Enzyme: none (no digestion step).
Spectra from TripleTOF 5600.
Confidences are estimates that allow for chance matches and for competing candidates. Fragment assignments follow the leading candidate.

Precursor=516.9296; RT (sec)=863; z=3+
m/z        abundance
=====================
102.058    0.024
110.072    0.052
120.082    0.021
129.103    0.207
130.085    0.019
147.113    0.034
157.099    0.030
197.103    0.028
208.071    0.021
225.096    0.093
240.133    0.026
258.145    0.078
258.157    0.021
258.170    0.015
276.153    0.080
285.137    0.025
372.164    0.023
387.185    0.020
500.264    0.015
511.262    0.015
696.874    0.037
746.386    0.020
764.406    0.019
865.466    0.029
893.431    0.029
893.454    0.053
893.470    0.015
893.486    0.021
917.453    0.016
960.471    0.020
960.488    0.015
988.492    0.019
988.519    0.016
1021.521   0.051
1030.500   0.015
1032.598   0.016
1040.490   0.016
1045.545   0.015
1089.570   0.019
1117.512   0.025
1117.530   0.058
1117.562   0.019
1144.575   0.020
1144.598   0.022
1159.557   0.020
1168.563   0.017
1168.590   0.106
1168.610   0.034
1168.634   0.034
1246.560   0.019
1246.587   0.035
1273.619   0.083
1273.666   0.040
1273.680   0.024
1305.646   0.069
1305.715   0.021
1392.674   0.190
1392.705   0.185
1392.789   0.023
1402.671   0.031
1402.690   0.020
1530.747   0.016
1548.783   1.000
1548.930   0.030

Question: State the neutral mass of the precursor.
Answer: Computed: 1547.767 Da. Method: (m/z − 1.00728) × 3.

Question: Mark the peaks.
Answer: 147.113 (y1 +K) | 276.153 (y2 +E) | 1021.521 (y8) | 511.262 (y8(2+)) | 1168.590 (y9 +F) | 1305.646 (y10 +H) | 1392.705 (y11 +S) | 746.386 (y12(2+) +V) | 157.099 (b2 +GV) | 960.471 (b8) | 1144.598 (b10 +LA) | 1273.619 (b11 +E) | 1402.671 (b12 +E) | 130.085 (y1-NH3) | 258.145 (y2-H2O) | 387.185 (y3-H2O) | 129.103 (a2) | 1548.783 (p) | 372.164 (SHF internal) | 110.072 (imm H) | 120.082 (imm F)

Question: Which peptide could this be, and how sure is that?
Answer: GVSHFFRELAEEK
Confidence: almost certain

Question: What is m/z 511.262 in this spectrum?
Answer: The ion y8(2+) accounts for m/z 511.262: the last 8 residues (FRELAEEK), charge 2+.

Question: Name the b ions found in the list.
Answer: b2, b8, b10, b11 and b12.

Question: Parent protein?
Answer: Ferritin light chain (FTL, P02792), residues 47 to 59.